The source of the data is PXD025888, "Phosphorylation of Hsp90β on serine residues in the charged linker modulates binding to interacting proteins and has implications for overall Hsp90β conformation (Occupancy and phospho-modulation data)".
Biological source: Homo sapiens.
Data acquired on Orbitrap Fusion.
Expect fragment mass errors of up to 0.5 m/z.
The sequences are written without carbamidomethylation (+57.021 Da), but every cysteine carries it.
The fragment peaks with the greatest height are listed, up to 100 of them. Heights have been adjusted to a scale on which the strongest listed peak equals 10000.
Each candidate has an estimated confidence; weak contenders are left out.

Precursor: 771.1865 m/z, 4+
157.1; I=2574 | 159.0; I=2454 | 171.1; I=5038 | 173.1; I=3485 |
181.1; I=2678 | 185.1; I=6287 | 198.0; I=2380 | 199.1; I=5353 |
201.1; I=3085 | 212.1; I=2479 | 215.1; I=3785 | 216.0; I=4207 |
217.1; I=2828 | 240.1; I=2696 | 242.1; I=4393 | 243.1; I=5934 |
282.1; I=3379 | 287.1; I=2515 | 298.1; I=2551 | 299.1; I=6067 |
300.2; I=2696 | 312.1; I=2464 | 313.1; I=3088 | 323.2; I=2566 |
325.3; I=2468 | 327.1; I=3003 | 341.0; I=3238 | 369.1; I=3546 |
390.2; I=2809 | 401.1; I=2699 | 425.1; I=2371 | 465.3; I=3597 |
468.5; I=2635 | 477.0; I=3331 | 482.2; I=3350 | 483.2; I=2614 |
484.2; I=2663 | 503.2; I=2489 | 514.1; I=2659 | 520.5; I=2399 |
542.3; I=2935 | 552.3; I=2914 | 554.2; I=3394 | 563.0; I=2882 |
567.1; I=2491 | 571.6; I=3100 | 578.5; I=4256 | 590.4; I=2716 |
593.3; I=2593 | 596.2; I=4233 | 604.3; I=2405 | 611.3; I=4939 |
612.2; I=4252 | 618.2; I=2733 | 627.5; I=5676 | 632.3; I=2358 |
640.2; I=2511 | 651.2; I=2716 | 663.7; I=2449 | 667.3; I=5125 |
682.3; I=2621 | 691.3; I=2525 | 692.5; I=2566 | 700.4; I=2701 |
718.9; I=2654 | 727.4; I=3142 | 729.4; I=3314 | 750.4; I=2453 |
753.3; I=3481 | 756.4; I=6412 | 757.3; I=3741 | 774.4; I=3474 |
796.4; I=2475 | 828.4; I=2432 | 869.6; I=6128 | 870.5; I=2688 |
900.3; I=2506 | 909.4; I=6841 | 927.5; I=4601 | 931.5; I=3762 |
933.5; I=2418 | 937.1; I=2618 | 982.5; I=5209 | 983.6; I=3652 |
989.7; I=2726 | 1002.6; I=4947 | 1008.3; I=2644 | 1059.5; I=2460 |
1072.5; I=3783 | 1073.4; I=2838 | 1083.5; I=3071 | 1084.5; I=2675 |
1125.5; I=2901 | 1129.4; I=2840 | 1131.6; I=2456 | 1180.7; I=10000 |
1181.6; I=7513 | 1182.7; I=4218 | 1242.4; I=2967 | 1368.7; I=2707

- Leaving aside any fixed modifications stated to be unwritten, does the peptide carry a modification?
  Yes. Modification list: a heavy SILAC label on K28.

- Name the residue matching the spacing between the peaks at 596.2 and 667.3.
  For a gap of 71.1, the match is alanine (A), with residue mass 71.0.

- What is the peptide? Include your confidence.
  IGQPSIALEYINTAIESTPTLIELFLVK[Label:13C(6)15N(2)] (high)

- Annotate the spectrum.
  [(627.5, "y5"), (756.4, "y6"), (869.6, "y7"), (982.5, "y8"), (1083.5, "y9"), (542.3, "y9++"), (1180.7, "y10"), (1368.7, "y12"), (171.1, "b2"), (299.1, "b3"), (596.2, "b6"), (667.3, "b7"), (909.4, "b9"), (1072.5, "b10"), (727.4, "b14-H2O++"), (757.3, "y6 isotope"), (870.5, "y7 isotope"), (983.6, "y8 isotope"), (1073.4, "b10 isotope"), (1084.5, "y9 isotope"), (1181.6, "y10 isotope")]

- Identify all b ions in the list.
  b2, b3, b6, b7, b9 and b10.

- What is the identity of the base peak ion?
  mz=1180.7; ion=y10; description=the last 10 residues (PTLIELFLVK), charge 1+

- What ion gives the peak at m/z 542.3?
  m/z 542.3 is due to y9++, that is, the last 9 residues (TLIELFLVK), charge 2+.